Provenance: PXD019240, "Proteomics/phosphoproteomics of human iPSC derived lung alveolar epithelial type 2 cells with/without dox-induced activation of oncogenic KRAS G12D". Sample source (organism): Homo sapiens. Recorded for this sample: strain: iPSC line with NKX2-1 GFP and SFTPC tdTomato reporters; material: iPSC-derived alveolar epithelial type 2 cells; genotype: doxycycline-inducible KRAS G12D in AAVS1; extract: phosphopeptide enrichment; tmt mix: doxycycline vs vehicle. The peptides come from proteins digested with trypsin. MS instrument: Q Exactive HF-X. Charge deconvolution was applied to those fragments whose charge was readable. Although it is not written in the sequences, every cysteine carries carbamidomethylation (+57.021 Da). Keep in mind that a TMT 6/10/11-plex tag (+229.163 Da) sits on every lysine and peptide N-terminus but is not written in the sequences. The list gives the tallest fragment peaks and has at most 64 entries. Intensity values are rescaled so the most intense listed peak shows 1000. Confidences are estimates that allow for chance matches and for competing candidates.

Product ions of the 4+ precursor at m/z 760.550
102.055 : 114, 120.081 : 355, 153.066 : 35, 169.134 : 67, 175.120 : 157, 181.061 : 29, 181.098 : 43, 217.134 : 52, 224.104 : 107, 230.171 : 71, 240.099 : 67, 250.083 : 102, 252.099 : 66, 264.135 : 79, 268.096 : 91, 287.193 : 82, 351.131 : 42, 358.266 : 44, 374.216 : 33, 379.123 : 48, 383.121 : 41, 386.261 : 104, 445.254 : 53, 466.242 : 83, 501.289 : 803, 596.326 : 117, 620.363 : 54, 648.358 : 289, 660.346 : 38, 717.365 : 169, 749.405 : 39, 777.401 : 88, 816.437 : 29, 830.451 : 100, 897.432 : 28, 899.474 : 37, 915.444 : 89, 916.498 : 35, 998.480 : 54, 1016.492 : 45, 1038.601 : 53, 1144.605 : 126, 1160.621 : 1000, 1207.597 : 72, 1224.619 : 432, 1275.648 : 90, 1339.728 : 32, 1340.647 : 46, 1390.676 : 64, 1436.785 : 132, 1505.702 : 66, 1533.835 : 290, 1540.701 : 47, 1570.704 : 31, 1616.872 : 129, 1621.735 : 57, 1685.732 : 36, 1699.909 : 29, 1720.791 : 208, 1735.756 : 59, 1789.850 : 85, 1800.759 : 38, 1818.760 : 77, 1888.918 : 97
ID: GVDFES[Phospho]S[Phospho]EDDDDDPFM[Oxidation]NTSSLRR [90%]
Elemental formula: C115[13C]4H182N31[15N]O55P2S
Explained intensity: 56%
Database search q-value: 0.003
Protein: Double-strand break repair protein MRE11 (MRE11, P49959)
Order taken from the database: S6-D13, P14-R22
Ion assignments:
102.055 : 114 = Imm-E, 120.081 : 355 = Imm-F, 153.066 : 35 = unknown, 169.134 : 67 = unknown, 175.120 : 157 = y1, 181.061 : 29 = unknown, 181.098 : 43 = unknown, 217.134 : 52 = unknown, 224.104 : 107 = unknown, 230.171 : 71 = tag ion, 240.099 : 67 = unknown, 250.083 : 102 = unknown, 252.099 : 66 = unknown, 264.135 : 79 = unknown, 268.096 : 91 = unknown, 287.193 : 82 = b1, 351.131 : 42 = unknown, 358.266 : 44 = a2, 374.216 : 33 = unknown, 379.123 : 48 = unknown, 383.121 : 41 = unknown, 386.261 : 104 = b2, 445.254 : 53 = unknown, 466.242 : 83 = unknown, 501.289 : 803 = b3, 596.326 : 117 = unknown, 620.363 : 54 = a4, 648.358 : 289 = b4, 660.346 : 38 = unknown, 717.365 : 169 = unknown, 749.405 : 39 = a5, 777.401 : 88 = b5, 816.437 : 29 = y7-NH3, 830.451 : 100 = unknown, 897.432 : 28 = unknown, 899.474 : 37 = unknown, 915.444 : 89 = unknown, 916.498 : 35 = y8-CH4SO, 998.480 : 54 = unknown, 1016.492 : 45 = unknown, 1038.601 : 53 = unknown, 1144.605 : 126 = unknown, 1160.621 : 1000 = y10-CH4SO, 1207.597 : 72 = y10-NH3, 1224.619 : 432 = y10, 1275.648 : 90 = y11-CH4SO, 1339.728 : 32 = unknown, 1340.647 : 46 = unknown, 1390.676 : 64 = y12-CH4SO, 1436.785 : 132 = unknown, 1505.702 : 66 = y13-CH4SO, 1533.835 : 290 = unknown, 1540.701 : 47 = unknown, 1570.704 : 31 = unknown, 1616.872 : 129 = unknown, 1621.735 : 57 = unknown, 1685.732 : 36 = unknown, 1699.909 : 29 = unknown, 1720.791 : 208 = unknown, 1735.756 : 59 = y15-CH4SO, 1789.850 : 85 = unknown, 1800.759 : 38 = unknown, 1818.760 : 77 = unknown, 1888.918 : 97 = unknown